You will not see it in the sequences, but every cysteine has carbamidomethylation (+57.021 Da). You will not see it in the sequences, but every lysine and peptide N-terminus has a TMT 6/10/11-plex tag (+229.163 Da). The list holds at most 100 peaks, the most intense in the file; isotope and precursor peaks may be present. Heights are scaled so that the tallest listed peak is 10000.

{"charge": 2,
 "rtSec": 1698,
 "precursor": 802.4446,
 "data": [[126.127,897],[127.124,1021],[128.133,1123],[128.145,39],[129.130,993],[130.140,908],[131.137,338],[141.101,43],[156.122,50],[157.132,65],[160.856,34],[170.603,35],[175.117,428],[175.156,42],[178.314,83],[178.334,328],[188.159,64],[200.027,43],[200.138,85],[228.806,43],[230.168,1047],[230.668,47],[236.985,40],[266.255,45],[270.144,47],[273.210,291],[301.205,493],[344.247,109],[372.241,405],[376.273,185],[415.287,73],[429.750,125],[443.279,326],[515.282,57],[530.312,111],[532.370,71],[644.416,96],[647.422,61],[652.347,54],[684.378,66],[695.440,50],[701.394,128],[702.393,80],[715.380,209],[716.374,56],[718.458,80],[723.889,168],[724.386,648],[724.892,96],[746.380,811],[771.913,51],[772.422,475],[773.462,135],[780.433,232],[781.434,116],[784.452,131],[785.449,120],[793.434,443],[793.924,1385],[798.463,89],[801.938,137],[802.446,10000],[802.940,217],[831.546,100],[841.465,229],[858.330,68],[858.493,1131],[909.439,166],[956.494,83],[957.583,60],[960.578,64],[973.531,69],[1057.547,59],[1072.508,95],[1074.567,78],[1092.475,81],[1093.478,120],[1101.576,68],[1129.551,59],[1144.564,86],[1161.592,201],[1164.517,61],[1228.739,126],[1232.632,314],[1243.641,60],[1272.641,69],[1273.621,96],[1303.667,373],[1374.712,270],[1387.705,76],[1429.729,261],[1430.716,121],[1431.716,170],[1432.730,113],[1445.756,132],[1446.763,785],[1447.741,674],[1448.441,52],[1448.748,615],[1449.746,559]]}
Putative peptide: AAASTDYYKR, 99%
Modified residues: only the fixed ones
Chemical formula: C66[13C]8H116N16[15N]2O21
Calculated mass: 1602.8772 Da
Precursor mass error: -1.6 ppm
Explained intensity: 43%
Bonds covered: 9 of 9
Order taken from the database: none
Matched peaks: 126.13 = tag reporter; 127.12 = tag reporter; 128.13 = tag reporter; 129.13 = tag reporter; 130.14 = tag reporter; 131.14 = tag reporter; 175.12 = y1; 230.17 = cleaved tag; 273.21 = a1; 301.21 = b1; 344.25 = a2; 372.24 = b2; 415.29 = a3; 443.28 = b3; 530.31 = b4; 532.37 = y2; 652.35 = y9 2+; 695.44 = y3; 715.38 = b9 2+; 746.38 = b6; 793.43 = prec-H2O 2+; 793.92 = prec-NH3 2+; 841.47 = y4-NH3; 858.49 = y4; 909.44 = b7; 956.49 = y5-NH3; 973.53 = y5; 1057.55 = y6-NH3; 1072.51 = b8; 1074.57 = y6; 1144.56 = y7-NH3; 1161.59 = y7; 1232.63 = y8; 1303.67 = y9

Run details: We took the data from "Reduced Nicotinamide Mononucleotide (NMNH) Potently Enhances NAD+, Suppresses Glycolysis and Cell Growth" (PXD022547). Species: Homo sapiens. Conditions of this sample: material: cultured cells. Peptides were generated by digestion with trypsin. The instrument was Orbitrap Fusion Lumos, and the fragmentation method was HCD.